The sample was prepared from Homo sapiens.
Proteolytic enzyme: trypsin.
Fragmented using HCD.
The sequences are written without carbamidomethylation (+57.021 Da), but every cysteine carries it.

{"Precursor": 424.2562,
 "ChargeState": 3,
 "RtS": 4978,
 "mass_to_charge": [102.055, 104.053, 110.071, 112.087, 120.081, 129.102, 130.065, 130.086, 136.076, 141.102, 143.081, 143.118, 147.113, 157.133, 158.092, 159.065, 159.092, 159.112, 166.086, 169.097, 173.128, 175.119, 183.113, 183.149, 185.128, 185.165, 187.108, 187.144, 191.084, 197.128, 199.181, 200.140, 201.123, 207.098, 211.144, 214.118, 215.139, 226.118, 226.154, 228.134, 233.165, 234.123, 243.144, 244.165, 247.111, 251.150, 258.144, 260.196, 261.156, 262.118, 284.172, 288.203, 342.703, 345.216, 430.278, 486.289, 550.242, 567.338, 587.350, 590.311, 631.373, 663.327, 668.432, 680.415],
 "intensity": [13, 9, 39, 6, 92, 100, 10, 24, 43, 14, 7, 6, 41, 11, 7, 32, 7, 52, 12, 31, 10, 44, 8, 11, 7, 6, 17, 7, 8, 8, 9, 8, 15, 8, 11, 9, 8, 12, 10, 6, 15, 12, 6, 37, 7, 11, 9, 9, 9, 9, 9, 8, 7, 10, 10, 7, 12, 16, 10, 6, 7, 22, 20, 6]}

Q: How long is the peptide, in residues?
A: The peptide has 11 residues.

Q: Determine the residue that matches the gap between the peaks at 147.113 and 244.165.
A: The gap amounts to 97.052; the matching residue is proline (P) at residue mass 97.053.

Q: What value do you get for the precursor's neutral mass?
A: With 1.00728 as the proton mass, (m/z − 1.00728) × 3 = 1269.747 Da.

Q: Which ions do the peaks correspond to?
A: {"imm. F": 120.081, "y1-H2O": 129.102, "y1-NH3": 130.086, "y1": 147.113, "b2": 214.118, "y2-H2O": 226.154, "y2": 244.165, "y3": 345.216, "y6": 668.432}

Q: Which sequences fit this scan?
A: VNFNKPLITPK
Chance of being right: 99%
Runners-up: n/a

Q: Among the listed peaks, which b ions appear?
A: b2.

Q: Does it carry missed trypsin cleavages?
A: It has none.